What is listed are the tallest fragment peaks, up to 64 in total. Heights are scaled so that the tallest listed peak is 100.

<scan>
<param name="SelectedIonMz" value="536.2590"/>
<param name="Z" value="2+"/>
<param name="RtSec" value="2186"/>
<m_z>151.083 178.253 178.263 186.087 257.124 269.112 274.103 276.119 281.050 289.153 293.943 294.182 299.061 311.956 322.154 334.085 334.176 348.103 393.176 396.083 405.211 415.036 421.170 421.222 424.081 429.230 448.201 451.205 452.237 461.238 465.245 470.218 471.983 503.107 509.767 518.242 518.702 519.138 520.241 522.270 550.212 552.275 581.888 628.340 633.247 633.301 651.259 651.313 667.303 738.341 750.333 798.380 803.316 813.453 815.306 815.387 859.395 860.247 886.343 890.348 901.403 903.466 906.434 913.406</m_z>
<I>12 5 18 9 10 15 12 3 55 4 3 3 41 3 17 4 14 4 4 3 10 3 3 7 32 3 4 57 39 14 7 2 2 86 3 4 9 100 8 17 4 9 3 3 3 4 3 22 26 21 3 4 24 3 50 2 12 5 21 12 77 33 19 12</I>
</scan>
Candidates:
  AVYADSGNFK: 99%
Elemental formula: C48H70N12O16
Precursor error: +0.2 ppm
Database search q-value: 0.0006
Protein match: Protein fem-1 homolog C (FEM1C, Q96JP0)
Residues the ladder does not order: A1-V2, G7-N8, F9-K10
Matched peaks: y2 at 294.182; y4 at 465.245; y5 at 552.275; y6 at 667.303; y7 at 738.341; y8 at 901.403; y8^2+ at 451.205; b3 at 334.176; b4 at 405.211; b5 at 520.241; int. ADS at 274.103

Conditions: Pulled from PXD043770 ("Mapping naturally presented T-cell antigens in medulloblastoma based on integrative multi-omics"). The sample under study is from Homo sapiens. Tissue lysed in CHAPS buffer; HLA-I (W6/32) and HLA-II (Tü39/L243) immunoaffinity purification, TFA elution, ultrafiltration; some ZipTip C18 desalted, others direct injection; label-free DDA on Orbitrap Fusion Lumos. The peptides were measured without protease digestion. Spectra from Orbitrap Fusion Lumos, fragmentation method CID.